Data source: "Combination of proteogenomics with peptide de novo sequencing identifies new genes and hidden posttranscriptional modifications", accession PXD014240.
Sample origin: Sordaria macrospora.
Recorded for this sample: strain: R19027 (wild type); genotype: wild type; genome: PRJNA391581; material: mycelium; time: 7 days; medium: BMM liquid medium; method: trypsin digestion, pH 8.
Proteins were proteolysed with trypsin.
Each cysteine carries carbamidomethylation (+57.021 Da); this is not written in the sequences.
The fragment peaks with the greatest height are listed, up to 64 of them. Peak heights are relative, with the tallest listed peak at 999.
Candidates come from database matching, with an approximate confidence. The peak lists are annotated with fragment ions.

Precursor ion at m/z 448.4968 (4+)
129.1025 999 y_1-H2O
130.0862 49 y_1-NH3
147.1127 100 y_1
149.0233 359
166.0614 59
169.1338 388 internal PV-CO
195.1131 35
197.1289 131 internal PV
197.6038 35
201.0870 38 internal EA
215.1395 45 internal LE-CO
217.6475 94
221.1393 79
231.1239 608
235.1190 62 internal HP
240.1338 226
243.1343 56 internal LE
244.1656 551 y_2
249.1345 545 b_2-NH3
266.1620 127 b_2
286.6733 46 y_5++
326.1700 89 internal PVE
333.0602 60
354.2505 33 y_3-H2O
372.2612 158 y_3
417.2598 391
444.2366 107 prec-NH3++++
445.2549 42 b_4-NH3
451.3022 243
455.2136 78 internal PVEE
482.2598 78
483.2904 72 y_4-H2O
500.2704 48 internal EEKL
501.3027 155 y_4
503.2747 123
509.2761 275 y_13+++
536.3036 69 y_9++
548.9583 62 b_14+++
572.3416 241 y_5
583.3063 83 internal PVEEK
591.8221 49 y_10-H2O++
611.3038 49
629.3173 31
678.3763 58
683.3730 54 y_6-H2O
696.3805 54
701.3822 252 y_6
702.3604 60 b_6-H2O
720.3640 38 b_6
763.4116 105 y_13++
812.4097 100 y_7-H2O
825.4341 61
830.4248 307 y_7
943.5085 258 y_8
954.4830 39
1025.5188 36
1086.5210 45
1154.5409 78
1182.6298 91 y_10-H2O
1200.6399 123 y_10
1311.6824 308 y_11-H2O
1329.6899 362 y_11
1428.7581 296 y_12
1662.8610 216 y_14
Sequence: KHPVEEKLEEAEKPK
Match confidence: very high, 99%
Other contenders: -
Molecular formula: C79H131N21O26 | Explained intensity: 72% | From protein: Calcium-binding protein cnx1 (SMACR_04852, A0A8S8ZU24) | Taxon: Sordaria macrospora | Measured neutral mass: 1789.958 Da | Order not fixed by the main ion series: none